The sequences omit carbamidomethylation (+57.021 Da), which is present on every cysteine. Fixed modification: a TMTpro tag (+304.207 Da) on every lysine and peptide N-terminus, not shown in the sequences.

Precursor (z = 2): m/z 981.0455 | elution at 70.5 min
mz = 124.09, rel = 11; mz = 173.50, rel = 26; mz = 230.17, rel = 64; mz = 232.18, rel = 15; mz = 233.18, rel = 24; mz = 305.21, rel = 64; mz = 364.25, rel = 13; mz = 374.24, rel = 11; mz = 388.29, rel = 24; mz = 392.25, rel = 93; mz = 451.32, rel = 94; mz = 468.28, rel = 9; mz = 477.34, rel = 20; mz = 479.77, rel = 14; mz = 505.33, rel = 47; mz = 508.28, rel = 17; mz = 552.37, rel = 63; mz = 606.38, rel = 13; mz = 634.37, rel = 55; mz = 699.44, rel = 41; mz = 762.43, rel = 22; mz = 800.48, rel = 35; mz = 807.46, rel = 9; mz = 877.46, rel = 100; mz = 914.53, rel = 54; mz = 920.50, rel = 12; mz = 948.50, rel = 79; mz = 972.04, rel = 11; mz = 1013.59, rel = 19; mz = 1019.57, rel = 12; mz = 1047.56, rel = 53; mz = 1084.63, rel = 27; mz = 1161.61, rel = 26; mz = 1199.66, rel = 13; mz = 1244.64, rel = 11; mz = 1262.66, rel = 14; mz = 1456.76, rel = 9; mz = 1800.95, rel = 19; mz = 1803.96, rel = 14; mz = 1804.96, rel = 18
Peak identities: 451.32 [y1] | 552.37 [y2] | 699.44 [y3] | 800.48 [y4] | 914.53 [y5] | 1013.59 [y6] | 1084.63 [y7] | 1199.66 [y8] | 1456.76 [y10] | 392.25 [b1] | 505.33 [b2] | 634.37 [b3] | 762.43 [b4] | 877.46 [b5] | 948.50 [b6] | 1047.56 [b7] | 1161.61 [b8] | 1262.66 [b9] | 1244.64 [b9-18] | 364.25 [a1] | 477.34 [a2] | 606.38 [a3] | 920.50 [a6] | 1019.57 [a7] | 972.04 [parent-18(2+)] | 305.21 [whole tag]
Ranked matches:
1. SIEQDAVNTFTK	0.99
PTMs: only the fixed ones
Molecular formula: C74[13C]14H143N17[15N]4O28
Precursor error: +0.1 ppm
Explained intensity: 78%
Neutral mass: 1960.076 Da
Order taken from the database: none

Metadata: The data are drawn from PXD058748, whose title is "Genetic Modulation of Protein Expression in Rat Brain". Species of origin: Rattus norvegicus. Recorded for this sample: material: whole brain. The proteins were cleaved with trypsin. Mass spectrometer Orbitrap Fusion, fragmentation HCD.